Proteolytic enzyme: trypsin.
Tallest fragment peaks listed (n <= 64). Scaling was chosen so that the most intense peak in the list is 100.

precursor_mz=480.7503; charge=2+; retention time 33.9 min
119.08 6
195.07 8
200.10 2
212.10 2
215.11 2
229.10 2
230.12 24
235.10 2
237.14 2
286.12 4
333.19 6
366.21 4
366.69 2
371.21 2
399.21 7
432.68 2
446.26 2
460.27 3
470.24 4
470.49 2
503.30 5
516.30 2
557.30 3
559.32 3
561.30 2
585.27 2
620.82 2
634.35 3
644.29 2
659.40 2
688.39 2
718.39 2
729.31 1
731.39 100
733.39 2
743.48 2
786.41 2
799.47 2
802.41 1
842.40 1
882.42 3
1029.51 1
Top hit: TQPMGLWK
Chance of being right: 0.99
Mods: none; Bond coverage: 5 of 7; Order not shown by the fragments: T1-Q2, W7-K8
Explained peaks:
119.08 6 none
195.07 8 none
200.10 2 none
212.10 2 b2-H2O
215.11 2 none
229.10 2 int(PM)
230.12 24 b2
235.10 2 none
237.14 2 none
286.12 4 int(PMG)
333.19 6 y2
366.21 4 y6²⁺
366.69 2 none
371.21 2 none
399.21 7 int(PMGL)
432.68 2 none
446.26 2 y3
460.27 3 none
470.24 4 none
470.49 2 none
503.30 5 y4
516.30 2 none
557.30 3 none
559.32 3 none
561.30 2 none
585.27 2 none
620.82 2 none
634.35 3 y5
644.29 2 none
659.40 2 none
688.39 2 none
718.39 2 none
729.31 1 none
731.39 100 y6
733.39 2 none
743.48 2 none
786.41 2 none
799.47 2 none
802.41 1 none
842.40 1 y7-NH3
882.42 3 none
1029.51 1 none